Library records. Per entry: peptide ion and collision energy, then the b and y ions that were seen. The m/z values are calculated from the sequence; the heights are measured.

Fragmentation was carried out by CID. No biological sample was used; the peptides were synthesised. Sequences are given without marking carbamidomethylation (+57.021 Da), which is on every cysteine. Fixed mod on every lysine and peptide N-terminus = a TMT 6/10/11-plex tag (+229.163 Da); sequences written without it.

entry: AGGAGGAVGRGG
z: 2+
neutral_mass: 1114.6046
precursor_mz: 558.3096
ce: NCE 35
ions:
  287.159: 10  # y7 2+
  289.162: 20  # y3
  301.207: 90  # b1
  346.183: 20  # y4
  358.229: 50  # b2
  408.210: 30  # y11 2+
  415.250: 60  # b3
  445.252: 30  # y5
  486.287: 90  # b4
  492.283: 999  # b10 2+
  516.289: 30  # y6
  520.794: 240  # b11 2+
  543.309: 100  # b5
  573.310: 40  # y7
  600.330: 120  # b6
  630.332: 70  # y8
  671.367: 430  # b7
  701.369: 30  # y9
  758.390: 70  # y10
  770.436: 250  # b8
  815.412: 260  # y11
  827.457: 90  # b9

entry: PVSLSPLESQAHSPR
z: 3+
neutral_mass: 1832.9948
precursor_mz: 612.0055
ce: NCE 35
ions:
  175.119: 52  # y1
  248.635: 207  # y4 2+
  272.172: 207  # y2
  284.154: 52  # y5 2+
  327.223: 34  # b1
  348.183: 207  # y6 2+
  359.204: 413  # y3
  391.699: 190  # y7 2+
  426.291: 224  # b2
  456.220: 172  # y8 2+
  496.263: 568  # y4
  512.762: 190  # y9 2+
  513.323: 482  # b3
  561.289: 672  # y10 2+
  567.300: 964  # y5
  604.805: 103  # y11 2+
  626.407: 344  # b4
  661.347: 103  # y12 2+
  695.358: 655  # y6
  704.863: 138  # y13 2+
  713.440: 999  # b5
  738.406: 534  # b12 2+
  754.397: 86  # y14 2+
  782.390: 827  # y7
  810.492: 86  # b6
  830.449: 327  # b14 2+
  911.433: 276  # y8
  923.576: 207  # b7
  1024.517: 34  # y9
  1052.619: 155  # b8
  1121.570: 86  # y10
  1139.651: 34  # b9
  1208.602: 17  # y11
  1267.710: 34  # b10
  1338.747: 103  # b11

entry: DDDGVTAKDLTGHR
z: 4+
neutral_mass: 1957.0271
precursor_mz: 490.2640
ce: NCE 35
ions:
  175.119: 30  # y1
  235.627: 40  # y4 2+
  292.169: 80  # y5 2+
  312.178: 30  # y2
  349.683: 40  # y6 2+
  352.543: 50  # y7 3+
  369.199: 250  # y3
  376.223: 90  # y8 3+
  409.905: 849  # y9 3+
  442.928: 180  # y10 3+
  460.224: 50  # b2
  461.935: 150  # y11 3+
  470.247: 829  # y4
  500.277: 30  # y12 3+
  528.312: 280  # y7 2+
  563.830: 350  # y8 2+
  575.251: 110  # b3
  583.331: 120  # y5
  595.312: 20  # b13 3+
  614.354: 999  # y9 2+
  630.845: 200  # b8 2+
  632.273: 869  # b4
  663.888: 20  # y10 2+
  688.359: 839  # b9 2+
  698.358: 270  # y6
  731.341: 609  # b5
  744.901: 90  # b10 2+
  795.425: 10  # b11 2+
  832.389: 30  # b6

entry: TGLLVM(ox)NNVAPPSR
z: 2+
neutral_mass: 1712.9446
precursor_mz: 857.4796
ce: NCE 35
ions:
  456.257: 999  # y4
  501.323: 250  # b3
  527.294: 250  # y5
  614.407: 500  # b4
  713.476: 500  # b5
  1258.703: 999  # b10

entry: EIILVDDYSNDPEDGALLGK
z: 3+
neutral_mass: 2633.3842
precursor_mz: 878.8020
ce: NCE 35
ions:
  359.213: 45  # b1
  376.276: 298  # y1
  433.297: 999  # y2
  472.297: 75  # b2
  546.381: 477  # y3
  564.827: 194  # y9 2+
  585.381: 164  # b3
  622.340: 45  # y10 2+
  659.465: 313  # y4
  679.362: 30  # y11 2+
  698.465: 134  # b4
  722.878: 60  # y12 2+
  730.502: 75  # y5
  787.524: 119  # y6
  797.533: 254  # b5
  804.409: 45  # y13 2+
  902.551: 75  # y7
  912.560: 75  # b6
  919.436: 45  # y15 2+
  968.971: 30  # y16 2+
  1025.513: 30  # y17 2+
  1027.587: 89  # b7
  1031.593: 15  # y8
  1082.055: 60  # y18 2+
  1128.646: 134  # y9
  1138.597: 15  # y19 2+
  1190.651: 149  # b8
  1243.673: 15  # y10
  1277.683: 30  # b9
  1391.726: 60  # b10
  1506.753: 164  # b11
  1603.805: 30  # b12
  1732.848: 15  # b13

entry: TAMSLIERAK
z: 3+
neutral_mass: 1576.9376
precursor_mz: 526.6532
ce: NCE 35
ions:
  188.642: 40  # y1 2+
  302.211: 959  # y3 2+
  331.218: 150  # b1
  366.732: 90  # y4 2+
  376.276: 669  # y1
  402.255: 140  # b2
  423.274: 110  # y5 2+
  447.313: 999  # y2
  479.816: 60  # y6 2+
  533.295: 90  # b3
  566.323: 709  # b8 2+
  588.852: 460  # y8 2+
  601.842: 150  # b9 2+
  603.414: 90  # y3
  620.328: 350  # b4
  624.371: 789  # y9 2+
  732.457: 70  # y4
  733.412: 659  # b5
  845.541: 40  # y5
  846.496: 250  # b6
  958.625: 20  # y6
  975.538: 240  # b7
  1045.657: 20  # y7
  1176.697: 10  # y8
  1247.734: 10  # y9

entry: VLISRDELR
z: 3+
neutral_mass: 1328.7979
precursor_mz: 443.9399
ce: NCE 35
ions:
  175.119: 60  # y1
  288.203: 420  # y2
  329.239: 120  # b1
  399.774: 60  # b5 2+
  417.246: 60  # y3
  457.287: 260  # b6 2+
  501.291: 40  # y8 2+
  521.808: 999  # b7 2+
  532.273: 60  # y4
  555.407: 70  # b3
  578.350: 150  # b8 2+
  642.439: 20  # b4